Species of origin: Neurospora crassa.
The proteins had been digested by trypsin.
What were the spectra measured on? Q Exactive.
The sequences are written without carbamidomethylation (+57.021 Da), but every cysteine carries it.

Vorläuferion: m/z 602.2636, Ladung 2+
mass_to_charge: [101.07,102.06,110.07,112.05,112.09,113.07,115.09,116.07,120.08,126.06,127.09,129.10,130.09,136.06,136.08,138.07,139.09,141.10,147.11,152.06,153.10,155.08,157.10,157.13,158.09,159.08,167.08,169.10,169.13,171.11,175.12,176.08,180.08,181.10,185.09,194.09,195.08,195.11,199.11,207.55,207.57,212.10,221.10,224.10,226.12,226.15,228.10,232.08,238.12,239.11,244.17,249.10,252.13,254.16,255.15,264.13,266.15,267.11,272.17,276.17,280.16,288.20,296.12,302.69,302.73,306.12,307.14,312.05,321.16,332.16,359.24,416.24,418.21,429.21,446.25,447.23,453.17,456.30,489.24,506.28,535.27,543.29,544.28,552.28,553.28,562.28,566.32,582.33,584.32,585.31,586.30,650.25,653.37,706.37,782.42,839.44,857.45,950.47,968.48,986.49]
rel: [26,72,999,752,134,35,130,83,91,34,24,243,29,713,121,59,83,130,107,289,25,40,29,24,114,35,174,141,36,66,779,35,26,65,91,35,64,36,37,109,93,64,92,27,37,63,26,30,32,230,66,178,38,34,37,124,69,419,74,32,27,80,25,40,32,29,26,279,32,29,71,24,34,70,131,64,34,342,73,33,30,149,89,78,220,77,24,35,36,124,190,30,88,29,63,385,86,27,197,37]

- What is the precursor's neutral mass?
  It comes to 1202.513 Da, via (m/z − 1.00728) × 2.

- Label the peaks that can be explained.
  imm. H 110.07 | y1 175.12 | b2 267.11 | y9-H3PO4 839.44 | y4 456.30 | a2 239.11 | prec-H3PO4^2 553.28 | y10-H3PO4 968.48 | b2-H2O 249.10 | imm. R-NH3 112.09 | y1-NH3 158.09 | y7-H3PO4 653.37 | y2 288.20 | imm. E 102.06 | y3 359.24 | y8-H3PO4 782.42 | y6-H3PO4 582.33 | b4 453.17 | b7-H3PO4 650.25 | b3-H2O 306.12

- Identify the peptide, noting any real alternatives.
  HEGEAGS(+79.97)PALR - 99%

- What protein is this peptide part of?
  Protein phosphatase PP1 regulatory subunit sds22 (NCU08385, Q7SD66), residues 32 to 42.

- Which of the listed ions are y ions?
  y1, y2, y3 and y4.